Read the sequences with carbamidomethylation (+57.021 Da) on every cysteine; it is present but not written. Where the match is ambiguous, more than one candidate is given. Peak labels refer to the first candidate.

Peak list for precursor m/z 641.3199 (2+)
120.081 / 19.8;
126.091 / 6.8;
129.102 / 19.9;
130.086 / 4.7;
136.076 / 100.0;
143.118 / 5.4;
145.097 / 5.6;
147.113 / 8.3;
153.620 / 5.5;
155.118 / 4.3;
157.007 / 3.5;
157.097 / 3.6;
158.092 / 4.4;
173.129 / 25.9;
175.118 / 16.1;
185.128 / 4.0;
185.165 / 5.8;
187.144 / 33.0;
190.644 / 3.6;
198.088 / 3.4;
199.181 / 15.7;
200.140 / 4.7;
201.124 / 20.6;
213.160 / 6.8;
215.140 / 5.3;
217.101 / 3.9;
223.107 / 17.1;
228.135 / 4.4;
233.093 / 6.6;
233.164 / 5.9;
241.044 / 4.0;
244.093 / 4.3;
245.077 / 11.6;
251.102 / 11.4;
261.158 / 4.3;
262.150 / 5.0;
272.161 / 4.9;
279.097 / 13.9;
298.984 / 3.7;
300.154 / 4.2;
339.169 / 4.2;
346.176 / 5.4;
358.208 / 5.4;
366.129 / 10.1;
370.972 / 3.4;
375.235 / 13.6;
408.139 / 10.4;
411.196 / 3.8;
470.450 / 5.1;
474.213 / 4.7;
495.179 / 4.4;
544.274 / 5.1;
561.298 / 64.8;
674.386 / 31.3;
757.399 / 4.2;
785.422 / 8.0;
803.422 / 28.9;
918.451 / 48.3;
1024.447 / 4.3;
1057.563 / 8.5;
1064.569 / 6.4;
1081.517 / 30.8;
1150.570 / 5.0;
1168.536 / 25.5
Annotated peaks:
imm Y	136.076
y1-NH3+	158.092
a2+	173.129
y1+	175.118
b2+	201.124
int(SY-CO)	223.107
int(SY-H2O)	233.093
int(DE)	245.077
int(SY)	251.102
y2+	262.150
int(YD)	279.097
int(ELG)	300.154
b3-H2O+	346.176
y3-NH3+	358.208
int(SYD)	366.129
y3+	375.235
int(YDE)	408.139
y5-NH3+	544.274
y5+	561.298
y6+	674.386
y7-H2O+	785.422
y7+	803.422
y8+	918.451
y9+	1081.517
y10+	1168.536
Candidates:
- LSYDELGELSR, 99%
Mods: none
Mass error: +0.3 ppm
Intensity explained: 67%
Observed mass: 1280.625 Da
Residues the ladder does not order: G7-E8

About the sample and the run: Conditions of this sample: organism: Clostridium kluyveri-dominated enrichment culture; material: cell pellet; medium: mineral medium. For digestion, trypsin was used. Acquisition details: instrument Q Exactive, fragmentation HCD.